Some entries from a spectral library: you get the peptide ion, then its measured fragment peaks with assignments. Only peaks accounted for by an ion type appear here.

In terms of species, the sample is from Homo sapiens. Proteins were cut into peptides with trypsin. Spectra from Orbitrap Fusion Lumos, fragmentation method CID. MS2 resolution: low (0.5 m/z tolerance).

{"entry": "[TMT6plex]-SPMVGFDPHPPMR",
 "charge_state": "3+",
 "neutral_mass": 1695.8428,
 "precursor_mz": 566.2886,
 "mz_values": [367.9,500.3,545.4,546.2,599.7,637.3,644.4,645.3,701.4,702.3,734.5,848.5,849.5,850.4,963.5],
 "intensity_values": [1000,874,118,45,232,37,82,37,52,28,77,28,40,26,551],
 "assignment": ["y6(2+)","y4","b3","b3 13C","b9(2+)","y5","b4","b4 13C","b5","b5 13C","y6","b6","y7","y7 13C","b7"]}
Certainty: 0.99

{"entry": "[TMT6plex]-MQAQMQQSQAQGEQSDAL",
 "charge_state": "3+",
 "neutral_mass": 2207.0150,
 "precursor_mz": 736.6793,
 "mz_values": [387.2,405.2,489.4,515.3,533.3,538.3,560.4,581.8,636.9,645.8,681.3,688.4,701.5,719.3,745.4,774.0,819.4,838.5,847.4,893.6,900.4,902.5,918.5,937.0,946.0,947.5,994.6,1003.6,1039.1,1046.5,1075.6,1133.6,1162.6,1290.7,1361.7,1489.8],
 "intensity_values": [37,49,50,50,109,398,57,273,138,173,1000,268,89,241,185,172,175,340,153,68,46,294,161,40,211,184,100,494,283,45,192,69,65,113,67,76],
 "assignment": ["y4-18","y4","b2","y5-18","y5","b7(2+)","b3","b8(2+)","b9-18(2+)","b9(2+)","b10(2+)","b4","y7-18","y7","b11(2+)","b12(2+)","b5","b13(2+)","y8","b14-18(2+)","y9-18","b14(2+)","y9","b15-18(2+)","b15(2+)","b6","b16-18(2+)","b16(2+)","b17(2+)","y10","b7","y11","b8","b9","b10","b11"]}
Certainty: 0.99

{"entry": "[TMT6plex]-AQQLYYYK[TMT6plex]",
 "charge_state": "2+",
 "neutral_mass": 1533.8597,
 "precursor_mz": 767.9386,
 "mz_values": [273.2,301.2,376.3,401.3,429.3,529.3,539.4,557.3,670.5,702.5,759.3,805.6,833.6,865.5,968.7,978.6,996.6,1088.7,1089.7,1106.7,1131.7,1159.6,1160.7,1217.6,1234.8],
 "intensity_values": [71,172,418,52,240,123,552,598,700,709,608,97,680,1000,83,512,466,51,99,343,81,425,53,100,379],
 "assignment": ["a1","b1","y1","a2","b2","a3","y2 or b3-18","b3","b4","y3","p-18(2+)","a5","b5","y4","a6","y5","b6","y6-18","y6-17","y6","a7","b7","b7 13C","y7-17","y7"]}
Certainty: 0.99